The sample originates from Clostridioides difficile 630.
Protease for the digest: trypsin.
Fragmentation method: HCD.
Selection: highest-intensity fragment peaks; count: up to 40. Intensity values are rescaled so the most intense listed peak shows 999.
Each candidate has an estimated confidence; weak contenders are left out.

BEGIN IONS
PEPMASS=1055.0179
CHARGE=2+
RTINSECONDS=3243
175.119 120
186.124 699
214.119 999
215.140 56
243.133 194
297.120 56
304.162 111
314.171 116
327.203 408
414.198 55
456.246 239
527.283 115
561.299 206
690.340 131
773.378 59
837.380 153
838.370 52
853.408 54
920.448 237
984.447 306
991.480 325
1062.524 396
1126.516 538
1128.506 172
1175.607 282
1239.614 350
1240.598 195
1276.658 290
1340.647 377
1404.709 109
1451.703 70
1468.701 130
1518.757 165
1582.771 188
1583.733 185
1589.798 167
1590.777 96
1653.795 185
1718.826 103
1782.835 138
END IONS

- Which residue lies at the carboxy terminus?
  Arginine, symbol R.

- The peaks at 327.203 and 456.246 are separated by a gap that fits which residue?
  The spacing of 129.043 matches glutamate (E), whose residue mass is 129.043.

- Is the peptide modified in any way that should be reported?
  Yes, the peptide bears oxidation on M13.

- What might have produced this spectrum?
  NVIEANQTLAAFM(ox)EGSLER (0.99)

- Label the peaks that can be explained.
  175.119 y1+
304.162 y2+
561.299 y5+
690.340 y6+
837.380 y7+
984.447 y8+
1126.516 y10+
1239.614 y11+
1340.647 y12+
1468.701 y13+
1582.771 y14+
1653.795 y15+
1782.835 y16+
214.119 b2+
327.203 b3+
456.246 b4+
527.283 b5+
773.378 y7-CH4SO+
920.448 y8-CH4SO+
991.480 y9-CH4SO+
1062.524 y10-CH4SO+
1175.607 y11-CH4SO+
1276.658 y12-CH4SO+
1404.709 y13-CH4SO+
1451.703 y13-NH3+
1518.757 y14-CH4SO+
1589.798 y15-CH4SO+
1718.826 y16-CH4SO+
853.408 b8-NH3+
186.124 a2+
215.140 internal-TL
243.133 internal-IE
314.171 internal-IEA

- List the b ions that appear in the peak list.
  b2, b3, b4 and b5.

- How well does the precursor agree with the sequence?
  With a calculated m/z of 1055.0177, the error comes to +0.2 ppm.